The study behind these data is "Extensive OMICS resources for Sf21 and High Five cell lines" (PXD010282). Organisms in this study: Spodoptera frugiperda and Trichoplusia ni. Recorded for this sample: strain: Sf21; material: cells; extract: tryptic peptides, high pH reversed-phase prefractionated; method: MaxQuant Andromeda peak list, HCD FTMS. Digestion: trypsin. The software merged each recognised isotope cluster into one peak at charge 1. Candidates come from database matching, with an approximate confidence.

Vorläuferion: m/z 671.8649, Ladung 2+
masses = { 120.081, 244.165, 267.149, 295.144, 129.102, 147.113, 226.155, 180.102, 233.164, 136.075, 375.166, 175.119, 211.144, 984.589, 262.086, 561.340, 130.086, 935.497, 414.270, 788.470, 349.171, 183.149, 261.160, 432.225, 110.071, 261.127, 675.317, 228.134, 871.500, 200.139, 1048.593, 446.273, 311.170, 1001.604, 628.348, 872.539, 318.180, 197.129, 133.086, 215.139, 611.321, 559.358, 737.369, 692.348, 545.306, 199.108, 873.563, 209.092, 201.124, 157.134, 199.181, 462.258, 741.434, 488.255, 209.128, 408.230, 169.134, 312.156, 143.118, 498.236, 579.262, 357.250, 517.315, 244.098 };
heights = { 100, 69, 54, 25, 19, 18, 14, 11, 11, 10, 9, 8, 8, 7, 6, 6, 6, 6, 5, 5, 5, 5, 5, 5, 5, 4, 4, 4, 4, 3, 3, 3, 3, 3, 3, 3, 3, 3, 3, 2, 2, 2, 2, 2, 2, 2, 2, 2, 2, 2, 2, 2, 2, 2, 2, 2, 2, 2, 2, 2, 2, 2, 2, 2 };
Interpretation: FFLM[Oxidation]NLFGIPK
How sure: 0.99
Elemental formula: C67H99N13O14S; Monoisotopic mass: 1341.7155 Da; Mass error: -0.2 ppm; Matched intensity: 79%; Cleavages seen: 8 of 10; Neutral mass: 1341.715 Da; Order not fixed by the main ion series: N5-L6
Assignments: 120.081 = immonium F, 129.102 = y(1)-H2O, 130.086 = y(1)-NH3, 147.113 = y(1), 183.149 = IP-CO internal, 200.139 = NL-CO internal, 211.144 = IP internal, 226.155 = y(2)-H2O, 228.134 = NL internal, 233.164 = FL-CO internal, 244.165 = y(2), 261.127 = LM[Oxidation] internal, 261.160 = FL internal, 262.086 = M[Oxidation]N internal, 267.149 = a(2), 295.144 = b(2), 318.180 = LFG internal, 357.250 = y(3), 375.166 = LM[Oxidation]N internal, 408.230 = b(3), 414.270 = y(4), 432.225 = NLFG internal, 488.255 = LM[Oxidation]NL internal, 561.340 = y(5), 788.470 = y(7), 871.500 = y(8)-CH4SO, 935.497 = y(8), 984.589 = y(9)-CH4SO, 1048.593 = y(9)